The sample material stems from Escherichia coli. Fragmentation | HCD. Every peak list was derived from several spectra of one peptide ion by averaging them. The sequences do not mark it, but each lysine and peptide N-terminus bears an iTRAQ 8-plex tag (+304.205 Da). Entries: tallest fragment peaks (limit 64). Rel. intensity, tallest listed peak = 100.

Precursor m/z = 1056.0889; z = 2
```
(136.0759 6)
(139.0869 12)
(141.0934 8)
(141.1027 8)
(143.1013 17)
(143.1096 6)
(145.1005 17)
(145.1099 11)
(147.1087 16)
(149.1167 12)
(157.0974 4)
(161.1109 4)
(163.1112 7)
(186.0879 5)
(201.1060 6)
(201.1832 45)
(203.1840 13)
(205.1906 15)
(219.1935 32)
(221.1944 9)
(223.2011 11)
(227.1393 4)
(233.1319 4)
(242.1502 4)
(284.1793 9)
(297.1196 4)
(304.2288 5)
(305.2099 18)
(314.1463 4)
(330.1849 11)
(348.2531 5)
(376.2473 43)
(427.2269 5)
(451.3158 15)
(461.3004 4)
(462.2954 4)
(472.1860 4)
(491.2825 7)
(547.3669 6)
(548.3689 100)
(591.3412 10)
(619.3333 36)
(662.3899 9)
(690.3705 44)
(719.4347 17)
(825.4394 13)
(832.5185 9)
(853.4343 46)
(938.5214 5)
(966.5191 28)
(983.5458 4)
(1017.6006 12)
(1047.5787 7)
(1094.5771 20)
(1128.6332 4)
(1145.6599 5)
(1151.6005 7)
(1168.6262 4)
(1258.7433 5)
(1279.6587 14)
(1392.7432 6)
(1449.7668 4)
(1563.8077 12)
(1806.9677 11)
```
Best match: ANEAYLQGQLGNPK (very strong, 99%)
Modifications: only the fixed ones
Formula: C79[13C]14H151N25[15N]2O28
Calculated mass: 2110.1632 Da
Bond coverage: 12 of 13
Source protein: Fructose-bisphosphate aldolase class 2 (fbaA, P0AB71)
Assigned peaks: y2 (548.37) | b5 (853.43) | b4 (690.37) | b1 (376.25) | b3 (619.33) | b6 (966.52) | b7 (1094.58) | whole tag (305.21) | y4 (719.43) | y1 (451.32) | b9 (1279.66) | a5 (825.44) | b12 (1563.81) | y7 (1017.60) | a3 (591.34) | y5 (832.52) | b8 (1151.60) | p-17(2+) (1047.58) | b10 (1392.74) | Imm-Y (136.08) | int QG (186.09) | y9 (1258.74) | y8 (1145.66) | a1 (348.25) | a6 (938.52) | int LQGQ (427.23) | y8-17 (1128.63) | int LQ (242.15) | int QGQ (314.15) | b11 (1449.77) | a2 (462.30)